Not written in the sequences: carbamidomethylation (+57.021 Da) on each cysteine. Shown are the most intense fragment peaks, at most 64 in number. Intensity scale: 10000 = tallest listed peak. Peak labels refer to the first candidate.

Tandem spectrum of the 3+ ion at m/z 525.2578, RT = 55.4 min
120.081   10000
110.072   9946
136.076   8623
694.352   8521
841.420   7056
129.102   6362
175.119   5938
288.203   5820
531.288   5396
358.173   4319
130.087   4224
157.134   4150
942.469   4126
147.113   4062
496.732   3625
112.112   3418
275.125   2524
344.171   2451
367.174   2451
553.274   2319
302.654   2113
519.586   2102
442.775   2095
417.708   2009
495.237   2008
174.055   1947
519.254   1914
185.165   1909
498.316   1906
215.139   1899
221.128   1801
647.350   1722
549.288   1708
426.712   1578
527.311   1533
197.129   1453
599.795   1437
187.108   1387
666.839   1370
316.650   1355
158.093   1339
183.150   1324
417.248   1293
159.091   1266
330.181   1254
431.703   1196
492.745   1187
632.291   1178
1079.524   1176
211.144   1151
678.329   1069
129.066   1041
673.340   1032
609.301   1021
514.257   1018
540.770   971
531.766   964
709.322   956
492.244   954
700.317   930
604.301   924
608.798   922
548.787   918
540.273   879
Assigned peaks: 175.119 [y1 +R] | 288.203 [y2 +L] | 417.248 [y3 +E] | 531.288 [y4 +N] | 694.352 [y5 +Y] | 841.420 [y6 +F] | 942.469 [y7 +T] | 1079.524 [y8 +H] | 540.273 [y8^2+] | 632.291 [b4] | 316.650 [b4^2+] | 367.174 [b5^2+ +T] | 700.317 [b10^2+] | 158.093 [y1-17] | 514.257 [y4-17] | 431.703 [b6-18^2+] | 519.254 [precursor-18^3+] | 519.586 [precursor-17^3+] | 110.072 [Imm-H] | 120.081 [Imm-F] | 136.076 [Imm-Y] | 159.091 [Imm-W] | 540.770 [y8^2+ 13C]
Rank 1: IW[Dioxidation]YHTFYNELR
Est. probability: 85%
Lower-ranked matches: none of these, 15%
Mods: dioxidation on W2; Molecular formula: C75H100N18O20; Calculated monoisotopic mass: 1572.7361 Da; Share of listed intensity explained: 51%; Neutral mass: 1572.752 Da; Residues whose order the peaks leave open: I1-Y3

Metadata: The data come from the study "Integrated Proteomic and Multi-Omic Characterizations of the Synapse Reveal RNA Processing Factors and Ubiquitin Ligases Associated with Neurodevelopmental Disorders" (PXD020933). Organisms in this study: Homo sapiens and Mus musculus. Experimental condition: strain: hiPSC-derived induced neurons; material: induced neurons; time: 3 weeks; extract: postsynaptic density fraction. Digested with trypsin. The spectra come from Q Exactive, and fragmentation was by HCD.